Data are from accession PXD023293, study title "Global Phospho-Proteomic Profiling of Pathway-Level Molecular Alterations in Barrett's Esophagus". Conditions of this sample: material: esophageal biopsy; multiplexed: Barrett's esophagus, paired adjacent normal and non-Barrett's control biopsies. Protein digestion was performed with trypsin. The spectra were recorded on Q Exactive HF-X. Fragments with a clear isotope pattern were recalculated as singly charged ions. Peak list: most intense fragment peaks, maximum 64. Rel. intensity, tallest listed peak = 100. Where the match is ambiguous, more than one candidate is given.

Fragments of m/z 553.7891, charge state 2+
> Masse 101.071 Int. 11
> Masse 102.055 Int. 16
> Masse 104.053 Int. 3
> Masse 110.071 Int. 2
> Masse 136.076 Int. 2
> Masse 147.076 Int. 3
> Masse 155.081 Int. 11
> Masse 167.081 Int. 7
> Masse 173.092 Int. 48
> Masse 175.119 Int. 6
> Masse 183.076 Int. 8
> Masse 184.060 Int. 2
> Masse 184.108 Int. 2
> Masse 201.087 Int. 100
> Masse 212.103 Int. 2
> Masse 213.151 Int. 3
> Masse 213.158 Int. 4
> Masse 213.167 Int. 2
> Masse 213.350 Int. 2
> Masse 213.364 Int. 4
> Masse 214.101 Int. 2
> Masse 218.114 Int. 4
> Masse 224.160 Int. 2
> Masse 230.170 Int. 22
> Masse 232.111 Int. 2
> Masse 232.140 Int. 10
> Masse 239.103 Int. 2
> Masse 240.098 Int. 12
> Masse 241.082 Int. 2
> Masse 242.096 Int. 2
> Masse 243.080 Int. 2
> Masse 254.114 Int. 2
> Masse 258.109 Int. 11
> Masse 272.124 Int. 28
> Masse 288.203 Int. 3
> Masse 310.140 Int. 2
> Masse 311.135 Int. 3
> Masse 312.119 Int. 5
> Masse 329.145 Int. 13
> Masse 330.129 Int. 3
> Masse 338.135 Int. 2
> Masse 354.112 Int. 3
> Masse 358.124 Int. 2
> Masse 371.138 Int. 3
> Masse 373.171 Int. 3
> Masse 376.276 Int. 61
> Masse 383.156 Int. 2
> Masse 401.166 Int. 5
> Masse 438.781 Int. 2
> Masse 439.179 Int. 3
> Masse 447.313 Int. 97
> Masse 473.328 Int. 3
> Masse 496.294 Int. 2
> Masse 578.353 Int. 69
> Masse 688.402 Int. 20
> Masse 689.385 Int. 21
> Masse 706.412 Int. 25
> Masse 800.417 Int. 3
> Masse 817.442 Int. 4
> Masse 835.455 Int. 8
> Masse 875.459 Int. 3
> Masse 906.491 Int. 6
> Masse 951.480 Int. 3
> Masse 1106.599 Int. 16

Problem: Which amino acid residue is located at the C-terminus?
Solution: The residue is lysine (K).

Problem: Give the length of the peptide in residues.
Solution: It has 8 residues.

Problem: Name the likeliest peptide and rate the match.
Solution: AEAEQMAK[TMT6plex] (prob. 99%)

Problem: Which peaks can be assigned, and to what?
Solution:
  101.071 imm Q
  102.055 imm E
  104.053 imm M
  173.092 a2
  183.076 b2-H2O
  201.087 b2
  230.170 whole tag
  240.098 internal EQ-H2O
  254.114 b3-H2O
  258.109 internal EQ
  272.124 b3
  311.135 internal AEQ-H2O
  312.119 internal EAE-H2O
  329.145 internal AEQ
  330.129 internal EAE
  373.171 a4
  376.276 y1
  383.156 b4-H2O
  401.166 b4
  447.313 y2
  578.353 y3
  688.402 y4-H2O
  689.385 y4-NH3
  706.412 y4
  817.442 y5-H2O
  835.455 y5
  906.491 y6

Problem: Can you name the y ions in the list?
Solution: y1, y2, y3, y4, y5 and y6.

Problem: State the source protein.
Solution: Flotillin-1 (FLOT1, O75955), residues 333 to 340.